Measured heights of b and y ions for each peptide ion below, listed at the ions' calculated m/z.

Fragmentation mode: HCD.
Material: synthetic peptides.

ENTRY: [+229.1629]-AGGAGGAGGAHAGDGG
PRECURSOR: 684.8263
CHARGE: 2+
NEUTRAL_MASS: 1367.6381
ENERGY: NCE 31
m/z | I | Ion
:--- | :--- | :---
248.088 | 2 | y(3)
301.207 | 4 | b(1)
305.109 | 1 | y(4)
358.229 | 1 | b(2)
376.146 | 6 | y(5)
415.250 | 1 | b(3)
486.287 | 4 | b(4)
497.257 | 100 | b(11)^2
513.205 | 19 | y(6)
532.775 | 55 | b(12)^2
543.309 | 3 | b(5)
561.286 | 31 | b(13)^2
584.242 | 3 | y(7)
600.330 | 4 | b(6)
618.800 | 73 | b(14)^2
641.264 | 2 | y(8)
647.310 | 16 | b(15)^2
671.367 | 6 | b(7)
698.285 | 4 | y(9)
728.389 | 4 | b(8)
769.322 | 1 | y(10)
785.410 | 11 | b(9)
856.447 | 49 | b(10)
883.365 | 2 | y(12)
993.506 | 6 | b(11)
1068.445 | 2 | y(15)

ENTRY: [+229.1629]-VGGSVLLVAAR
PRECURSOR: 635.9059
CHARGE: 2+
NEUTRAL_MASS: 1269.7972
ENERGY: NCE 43
m/z | I | Ion
:--- | :--- | :---
175.119 | 100 | y(1)
246.156 | 12 | y(2)
317.193 | 14 | y(3)
329.239 | 27 | b(1)
416.262 | 9 | y(4)
443.282 | 7 | b(3)
529.346 | 7 | y(5)
530.314 | 30 | b(4)
629.382 | 67 | b(5)
642.430 | 6 | y(6)
741.498 | 5 | y(7)
742.466 | 66 | b(6)
828.530 | 3 | y(8)
855.550 | 27 | b(7)
885.552 | 3 | y(9)
942.573 | 24 | y(10)
954.619 | 5 | b(8)
1025.656 | 2 | b(9)

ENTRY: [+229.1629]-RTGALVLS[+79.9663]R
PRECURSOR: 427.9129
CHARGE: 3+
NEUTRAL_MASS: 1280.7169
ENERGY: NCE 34
m/z | I | Ion
:--- | :--- | :---
175.119 | 39 | y(1)
193.639 | 31 | b(1)^2
244.163 | 10 | b(2)^2
272.674 | 16 | b(3)^2
308.192 | 39 | b(4)^2
364.734 | 76 | b(5)^2
414.269 | 100 | b(6)^2
470.811 | 28 | b(7)^2
544.340 | 14 | b(3)
615.378 | 11 | b(4)
728.462 | 21 | b(5)
827.530 | 8 | b(6)

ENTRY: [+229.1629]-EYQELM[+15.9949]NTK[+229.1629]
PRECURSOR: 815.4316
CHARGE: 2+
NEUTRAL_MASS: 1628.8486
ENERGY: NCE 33
m/z | I | Ion
:--- | :--- | :---
359.213 | 100 | b(1)
376.276 | 51 | y(1)
477.323 | 36 | y(2)
522.276 | 42 | b(2)
591.366 | 50 | y(3)
650.335 | 53 | b(3)
738.402 | 13 | y(4)
779.377 | 95 | b(4)
851.486 | 18 | y(5)
892.461 | 55 | b(5)
980.528 | 10 | y(6)
1039.497 | 8 | b(6)
1108.587 | 6 | y(7)
1153.540 | 6 | b(7)
1254.587 | 5 | b(8)
1271.650 | 14 | y(8)

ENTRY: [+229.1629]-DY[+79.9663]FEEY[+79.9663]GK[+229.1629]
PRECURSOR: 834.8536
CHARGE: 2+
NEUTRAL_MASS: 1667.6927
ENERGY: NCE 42
m/z | I | Ion
:--- | :--- | :---
345.197 | 100 | b(1)
376.276 | 77 | y(1)
433.297 | 38 | y(2)
588.227 | 32 | b(2)
676.327 | 13 | y(3)
735.295 | 19 | b(3)
805.369 | 5 | y(4)
864.338 | 24 | b(4)
993.380 | 15 | b(5)
1081.480 | 4 | y(6)
1293.432 | 3 | b(7)

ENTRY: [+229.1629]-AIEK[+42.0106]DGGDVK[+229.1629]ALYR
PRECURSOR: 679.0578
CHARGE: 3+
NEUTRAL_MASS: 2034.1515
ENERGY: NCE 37
m/z | I | Ion
:--- | :--- | :---
175.119 | 38 | y(1)
301.207 | 35 | b(1)
338.182 | 8 | y(2)
357.223 | 3 | b(4)^2
414.291 | 20 | b(2)
440.284 | 5 | y(5)^2
451.266 | 5 | y(3)
489.819 | 70 | y(6)^2
522.303 | 9 | y(4)
543.334 | 29 | b(3)
547.332 | 3 | y(7)^2
604.353 | 100 | y(9)^2
661.867 | 5 | y(10)^2
713.440 | 12 | b(4)
746.920 | 14 | y(11)^2
757.435 | 18 | b(10)^2
792.953 | 20 | b(11)^2
811.441 | 12 | y(12)^2
828.466 | 49 | b(5)
849.496 | 15 | b(12)^2
867.983 | 16 | y(13)^2
879.561 | 3 | y(5)
885.488 | 3 | b(6)
931.027 | 14 | b(13)^2
942.509 | 4 | b(7)
978.630 | 4 | y(6)
1057.536 | 24 | b(8)
1156.605 | 3 | b(9)
1207.700 | 5 | y(9)
1322.727 | 4 | y(10)

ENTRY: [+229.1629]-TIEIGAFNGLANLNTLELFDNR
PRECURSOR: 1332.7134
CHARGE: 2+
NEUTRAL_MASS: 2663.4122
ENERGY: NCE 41
m/z | I | Ion
:--- | :--- | :---
175.119 | 22 | y(1)
289.162 | 93 | y(2)
331.218 | 77 | b(1)
404.189 | 4 | y(3)
444.302 | 41 | b(2)
551.257 | 5 | y(4)
573.345 | 100 | b(3)
664.341 | 14 | y(5)
686.429 | 17 | b(4)
743.450 | 27 | b(5)
793.384 | 4 | y(6)
814.487 | 19 | b(6)
906.468 | 4 | y(7)
961.556 | 6 | b(7)
1007.516 | 4 | y(8)
1075.599 | 5 | b(8)
1121.559 | 3 | y(9)
1132.620 | 6 | b(9)
1234.643 | 2 | y(10)
1245.704 | 3 | b(10)
1348.686 | 2 | y(11)
1419.723 | 2 | y(12)
1430.784 | 1 | b(12)
1589.828 | 2 | y(14)

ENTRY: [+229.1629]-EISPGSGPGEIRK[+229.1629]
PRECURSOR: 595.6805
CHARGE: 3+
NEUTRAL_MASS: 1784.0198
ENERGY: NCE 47
m/z | I | Ion
:--- | :--- | :---
266.692 | 2 | y(2)^2
323.234 | 20 | y(3)^2
359.213 | 100 | b(1)
376.276 | 44 | y(1)
464.793 | 4 | y(6)^2
472.297 | 36 | b(2)
493.303 | 3 | y(7)^2
536.819 | 2 | y(8)^2
559.329 | 43 | b(3)
565.330 | 3 | y(9)^2
613.856 | 13 | y(10)^2
645.461 | 6 | y(3)
657.372 | 7 | y(11)^2
713.403 | 7 | b(5)
713.914 | 1 | y(12)^2
800.435 | 5 | b(6)
857.457 | 7 | b(7)
928.578 | 2 | y(6)
985.599 | 2 | y(7)
1129.653 | 2 | y(9)
1140.573 | 2 | b(10)
1226.705 | 5 | y(10)
1253.657 | 1 | b(11)
1313.737 | 2 | y(11)

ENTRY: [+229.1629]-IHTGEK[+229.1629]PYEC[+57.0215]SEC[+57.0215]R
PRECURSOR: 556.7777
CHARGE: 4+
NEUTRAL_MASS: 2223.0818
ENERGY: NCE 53
m/z | I | Ion
:--- | :--- | :---
175.119 | 26 | y(1)
240.660 | 38 | b(2)^2
291.184 | 12 | b(3)^2
319.695 | 12 | b(4)^2
335.150 | 35 | y(2)
343.254 | 100 | b(1)
375.566 | 1 | b(6)^3
384.216 | 4 | b(5)^2
464.192 | 4 | y(3)
480.313 | 28 | b(2)
551.224 | 8 | y(4)
562.845 | 1 | b(6)^2
581.361 | 2 | b(3)
638.382 | 3 | b(4)
711.255 | 7 | y(5)
767.425 | 4 | b(5)
840.297 | 3 | y(6)
1003.361 | 2 | y(7)
1100.414 | 1 | y(8)

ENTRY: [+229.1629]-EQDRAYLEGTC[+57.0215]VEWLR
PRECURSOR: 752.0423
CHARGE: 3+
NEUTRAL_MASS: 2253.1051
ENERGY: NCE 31
m/z | I | Ion
:--- | :--- | :---
175.119 | 60 | y(1)
379.703 | 20 | b(4)^2
474.282 | 40 | y(3)
602.298 | 40 | b(3)
617.817 | 60 | b(8)^2
776.867 | 20 | b(11)^2
826.914 | 60 | y(13)^2
890.922 | 100 | b(13)^2
983.962 | 20 | b(14)^2
1020.493 | 40 | y(8)

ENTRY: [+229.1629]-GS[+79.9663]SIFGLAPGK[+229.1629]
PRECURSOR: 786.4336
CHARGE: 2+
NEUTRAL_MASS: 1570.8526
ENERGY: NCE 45
m/z | I | Ion
:--- | :--- | :---
287.192 | 21 | b(1)
376.276 | 28 | y(1)
433.297 | 8 | y(2)
454.190 | 4 | b(2)
530.350 | 100 | y(3)
541.222 | 2 | b(3)
601.387 | 25 | y(4)
654.306 | 2 | b(4)
714.471 | 4 | y(5)
771.493 | 8 | y(6)
801.375 | 2 | b(5)
858.396 | 2 | b(6)
918.561 | 7 | y(7)
971.480 | 1 | b(7)